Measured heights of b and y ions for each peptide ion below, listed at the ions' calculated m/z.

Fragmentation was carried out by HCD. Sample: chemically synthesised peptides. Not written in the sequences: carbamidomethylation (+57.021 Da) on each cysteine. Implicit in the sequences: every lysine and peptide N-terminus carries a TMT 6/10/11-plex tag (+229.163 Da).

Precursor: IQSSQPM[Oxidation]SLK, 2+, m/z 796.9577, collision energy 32
BEGIN PEAKS
- 343.254:0.722 [b1]
- 376.276:0.611 [y1]
- 471.313:0.444 [b2]
- 489.360:0.222 [y2]
- 558.345:0.222 [b3]
- 576.392:0.222 [y3]
- 645.377:0.278 [b4]
- 773.435:1.000 [b5]
- 820.480:0.500 [y5]
- 1035.571:0.056 [y7]
- 1122.603:0.111 [y8]
- 1217.640:0.056 [b9]
- 1250.661:0.167 [y9]
END PEAKS

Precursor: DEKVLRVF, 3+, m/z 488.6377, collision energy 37
BEGIN PEAKS
- 166.086:0.250 [y1]
- 265.155:0.109 [y2]
- 345.197:0.359 [b1]
- 416.252:0.533 [b3 2+]
- 421.256:0.065 [y3]
- 465.787:1.000 [b4 2+]
- 474.240:0.163 [b2]
- 495.837:0.207 [y6 2+]
- 522.329:0.728 [b5 2+]
- 534.340:0.087 [y4]
- 560.358:0.641 [y7 2+]
- 633.408:0.130 [y5]
END PEAKS

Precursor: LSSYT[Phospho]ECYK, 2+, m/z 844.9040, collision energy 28
BEGIN PEAKS
- 343.254:0.720 [b1]
- 376.276:0.600 [y1]
- 430.286:0.320 [b2]
- 517.318:0.230 [b3]
- 539.339:0.310 [y2]
- 680.382:0.230 [b4]
- 699.370:0.450 [y3]
- 828.412:1.000 [y4]
- 990.438:0.080 [b6]
- 1259.522:0.090 [y7]
- 1313.532:0.060 [b8]
- 1346.554:0.110 [y8]
END PEAKS